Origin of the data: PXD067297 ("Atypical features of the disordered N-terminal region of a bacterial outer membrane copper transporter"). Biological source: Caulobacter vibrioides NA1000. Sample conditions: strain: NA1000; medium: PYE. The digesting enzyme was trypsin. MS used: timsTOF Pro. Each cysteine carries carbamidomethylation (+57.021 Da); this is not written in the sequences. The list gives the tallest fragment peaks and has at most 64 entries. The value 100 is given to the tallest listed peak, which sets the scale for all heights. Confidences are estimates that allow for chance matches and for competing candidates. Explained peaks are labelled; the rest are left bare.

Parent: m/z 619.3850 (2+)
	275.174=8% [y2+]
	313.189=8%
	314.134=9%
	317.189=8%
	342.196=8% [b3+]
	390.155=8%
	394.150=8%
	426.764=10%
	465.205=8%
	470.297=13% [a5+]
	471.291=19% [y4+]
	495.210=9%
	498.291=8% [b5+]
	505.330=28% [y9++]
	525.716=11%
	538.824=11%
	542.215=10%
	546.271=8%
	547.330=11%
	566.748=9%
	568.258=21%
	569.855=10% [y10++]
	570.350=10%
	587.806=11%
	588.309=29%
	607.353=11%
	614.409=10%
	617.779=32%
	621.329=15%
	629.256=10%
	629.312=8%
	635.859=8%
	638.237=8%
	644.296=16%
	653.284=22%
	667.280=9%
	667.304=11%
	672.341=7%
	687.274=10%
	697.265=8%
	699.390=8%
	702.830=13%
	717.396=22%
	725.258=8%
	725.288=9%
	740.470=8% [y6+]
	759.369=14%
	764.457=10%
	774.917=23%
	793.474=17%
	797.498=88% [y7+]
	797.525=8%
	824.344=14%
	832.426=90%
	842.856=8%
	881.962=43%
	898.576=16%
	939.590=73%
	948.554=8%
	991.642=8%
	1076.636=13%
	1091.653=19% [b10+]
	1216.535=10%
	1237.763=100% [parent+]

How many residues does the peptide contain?
Number of residues: 11.

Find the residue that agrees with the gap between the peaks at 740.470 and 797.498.
The peaks are 57.028 apart, matching glycine (G) with residue mass 57.021.

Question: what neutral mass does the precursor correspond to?
1236.755 Da, obtained as 2 × (m/z − 1.00728).

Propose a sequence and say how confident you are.
VEIVGIRPVQK
Probability: 99%
Alternative assignments: nothing close

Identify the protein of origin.
Elongation factor Tu (tufA, Q99QM0), residues 245 to 255.